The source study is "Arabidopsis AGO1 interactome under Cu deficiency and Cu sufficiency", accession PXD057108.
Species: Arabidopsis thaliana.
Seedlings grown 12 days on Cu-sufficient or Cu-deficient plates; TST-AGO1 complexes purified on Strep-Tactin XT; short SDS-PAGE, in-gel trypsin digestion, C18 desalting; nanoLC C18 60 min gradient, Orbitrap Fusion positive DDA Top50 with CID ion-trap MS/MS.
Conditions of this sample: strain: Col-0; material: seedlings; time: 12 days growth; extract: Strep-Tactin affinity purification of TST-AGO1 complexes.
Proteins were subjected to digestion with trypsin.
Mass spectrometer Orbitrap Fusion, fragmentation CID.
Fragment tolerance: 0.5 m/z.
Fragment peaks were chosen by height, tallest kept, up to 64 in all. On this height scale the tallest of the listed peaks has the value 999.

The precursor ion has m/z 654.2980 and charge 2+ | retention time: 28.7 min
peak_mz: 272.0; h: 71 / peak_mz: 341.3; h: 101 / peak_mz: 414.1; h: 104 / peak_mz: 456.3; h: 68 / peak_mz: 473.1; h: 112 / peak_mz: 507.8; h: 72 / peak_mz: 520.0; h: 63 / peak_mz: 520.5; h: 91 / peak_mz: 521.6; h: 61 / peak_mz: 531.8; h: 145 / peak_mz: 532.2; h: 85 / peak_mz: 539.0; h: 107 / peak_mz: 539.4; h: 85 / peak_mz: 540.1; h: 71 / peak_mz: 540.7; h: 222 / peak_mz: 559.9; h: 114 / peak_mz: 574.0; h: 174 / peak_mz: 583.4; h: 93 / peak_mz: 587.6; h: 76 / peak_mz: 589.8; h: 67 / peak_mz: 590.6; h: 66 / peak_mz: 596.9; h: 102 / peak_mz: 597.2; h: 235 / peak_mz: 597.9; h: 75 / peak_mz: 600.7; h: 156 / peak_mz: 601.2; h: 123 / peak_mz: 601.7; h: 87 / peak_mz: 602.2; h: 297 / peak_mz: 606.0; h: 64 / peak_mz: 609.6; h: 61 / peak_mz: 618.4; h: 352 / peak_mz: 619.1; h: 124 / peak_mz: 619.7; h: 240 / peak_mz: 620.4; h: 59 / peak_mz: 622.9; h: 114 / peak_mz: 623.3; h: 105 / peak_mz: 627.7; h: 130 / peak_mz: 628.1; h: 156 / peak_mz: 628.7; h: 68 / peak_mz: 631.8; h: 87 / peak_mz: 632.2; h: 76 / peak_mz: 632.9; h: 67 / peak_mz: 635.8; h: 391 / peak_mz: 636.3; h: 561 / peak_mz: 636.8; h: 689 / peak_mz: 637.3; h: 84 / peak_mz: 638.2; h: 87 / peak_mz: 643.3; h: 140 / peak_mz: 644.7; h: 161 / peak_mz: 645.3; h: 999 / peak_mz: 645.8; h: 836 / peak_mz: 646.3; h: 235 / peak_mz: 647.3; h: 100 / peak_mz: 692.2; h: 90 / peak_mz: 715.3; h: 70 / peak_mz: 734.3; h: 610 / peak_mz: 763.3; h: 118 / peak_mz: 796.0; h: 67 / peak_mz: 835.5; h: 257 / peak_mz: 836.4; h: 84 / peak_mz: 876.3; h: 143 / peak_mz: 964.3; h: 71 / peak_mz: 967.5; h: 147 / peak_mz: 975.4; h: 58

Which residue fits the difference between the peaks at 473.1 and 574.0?
It works out to 100.9, which fits threonine (T) (residue mass 101.0).

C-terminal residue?
R (arginine).

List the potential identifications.
AADNTTPDSYPR
Estimated confidence: firm
Not ruled out: none found

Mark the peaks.
272.0 = y(2), 456.3 = b(5)-NH3, 473.1 = b(5), 574.0 = b(6), 583.4 = y(10)^2, 620.4 = y(5)-NH3, 645.3 = parent-H2O^2, 734.3 = y(6), 835.5 = y(7), 836.4 = y(7) 13C

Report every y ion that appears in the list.
y2, y6, y7 and y10.

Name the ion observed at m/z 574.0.
The ion observed at m/z 574.0 is b(6). It represents the first 6 residues (AADNTT), charge 1+.